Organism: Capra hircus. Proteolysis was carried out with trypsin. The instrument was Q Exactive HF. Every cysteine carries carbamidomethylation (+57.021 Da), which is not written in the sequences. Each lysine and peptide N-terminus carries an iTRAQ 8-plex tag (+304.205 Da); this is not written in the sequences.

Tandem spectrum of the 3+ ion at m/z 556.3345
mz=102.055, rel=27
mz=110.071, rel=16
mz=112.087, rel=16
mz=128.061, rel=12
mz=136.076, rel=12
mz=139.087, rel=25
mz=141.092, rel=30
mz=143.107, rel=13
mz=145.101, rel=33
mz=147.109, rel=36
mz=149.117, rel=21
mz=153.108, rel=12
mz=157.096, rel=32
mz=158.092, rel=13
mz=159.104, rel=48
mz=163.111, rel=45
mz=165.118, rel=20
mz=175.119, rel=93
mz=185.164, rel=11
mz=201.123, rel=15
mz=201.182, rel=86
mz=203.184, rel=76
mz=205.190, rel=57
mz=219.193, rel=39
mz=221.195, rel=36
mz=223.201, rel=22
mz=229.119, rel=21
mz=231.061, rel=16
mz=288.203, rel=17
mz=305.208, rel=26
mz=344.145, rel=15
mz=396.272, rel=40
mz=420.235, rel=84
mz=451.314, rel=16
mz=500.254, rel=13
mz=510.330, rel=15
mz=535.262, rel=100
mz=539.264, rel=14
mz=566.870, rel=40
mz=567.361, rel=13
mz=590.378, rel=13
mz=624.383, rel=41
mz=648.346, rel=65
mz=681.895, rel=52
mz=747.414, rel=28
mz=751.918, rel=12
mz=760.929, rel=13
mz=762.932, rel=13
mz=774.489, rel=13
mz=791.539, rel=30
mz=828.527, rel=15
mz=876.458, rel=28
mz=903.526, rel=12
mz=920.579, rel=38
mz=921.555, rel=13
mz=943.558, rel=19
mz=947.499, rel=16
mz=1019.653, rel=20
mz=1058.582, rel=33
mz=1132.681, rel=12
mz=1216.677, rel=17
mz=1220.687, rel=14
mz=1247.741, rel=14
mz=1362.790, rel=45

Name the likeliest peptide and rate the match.
N(+0.98)DLVEALKR
Estimated confidence: 99%

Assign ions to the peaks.
imm E 102.055, imm R-NH3 112.087, y1-NH3 158.092, y1 175.119, y4++ 396.272, b1 420.235, y6++ 510.330, b2 535.262, y7++ 566.870, y8++ 624.383, b3 648.346, b4 747.414, y4 791.539, b5 876.458, y5 920.579, b6 947.499, y6 1019.653, y8 1247.741

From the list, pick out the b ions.
b1, b2, b3, b4, b5 and b6.

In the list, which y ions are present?
y1, y4, y5, y6, y7 and y8.

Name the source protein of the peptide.
F-actin-capping protein subunit beta (A0A8C2Y0Z4), residues 260 to 268.